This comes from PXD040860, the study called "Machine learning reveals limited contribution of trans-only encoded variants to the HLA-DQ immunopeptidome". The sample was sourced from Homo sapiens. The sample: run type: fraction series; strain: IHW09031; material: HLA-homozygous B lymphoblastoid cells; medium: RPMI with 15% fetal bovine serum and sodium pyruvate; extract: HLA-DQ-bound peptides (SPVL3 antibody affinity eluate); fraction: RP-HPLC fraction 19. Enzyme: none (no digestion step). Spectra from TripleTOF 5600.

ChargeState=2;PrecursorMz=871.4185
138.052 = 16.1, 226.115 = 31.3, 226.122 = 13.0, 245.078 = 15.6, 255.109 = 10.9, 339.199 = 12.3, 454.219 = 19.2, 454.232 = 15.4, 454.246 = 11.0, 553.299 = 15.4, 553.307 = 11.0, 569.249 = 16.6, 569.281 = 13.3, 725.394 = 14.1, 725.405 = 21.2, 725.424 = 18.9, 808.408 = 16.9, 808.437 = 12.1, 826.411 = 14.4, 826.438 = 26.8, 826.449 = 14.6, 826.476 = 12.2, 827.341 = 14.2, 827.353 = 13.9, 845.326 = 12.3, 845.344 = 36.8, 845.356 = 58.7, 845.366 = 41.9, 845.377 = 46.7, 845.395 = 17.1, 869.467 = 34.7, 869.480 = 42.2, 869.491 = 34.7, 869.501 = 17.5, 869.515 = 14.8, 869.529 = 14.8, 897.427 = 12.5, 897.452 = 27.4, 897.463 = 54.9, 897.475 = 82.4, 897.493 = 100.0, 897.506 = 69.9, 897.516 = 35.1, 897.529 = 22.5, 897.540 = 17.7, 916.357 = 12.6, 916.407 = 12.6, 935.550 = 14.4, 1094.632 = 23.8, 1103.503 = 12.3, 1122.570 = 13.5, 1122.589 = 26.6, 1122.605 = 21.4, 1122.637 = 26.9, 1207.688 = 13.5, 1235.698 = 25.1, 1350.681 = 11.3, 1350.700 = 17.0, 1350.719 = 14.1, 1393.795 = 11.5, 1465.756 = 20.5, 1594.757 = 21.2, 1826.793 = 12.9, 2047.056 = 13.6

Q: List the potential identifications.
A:
1) DRAPLTATAPQLDDEE - 0.99

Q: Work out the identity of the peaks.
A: b9 (897.475), y7 (845.356), a9 (869.480), b8 (826.438), b11 (1122.589), b12 (1235.698), b15 (1594.757), b14 (1465.756), b13 (1350.700), internal PQLDD (569.249), internal PQLD (454.232), y7-H2O (827.341), b7 (725.394), a12 (1207.688), y8 (916.407), internal PQL (339.199), b8-H2O (808.437), b5 (553.307), b2-NH3 (255.109)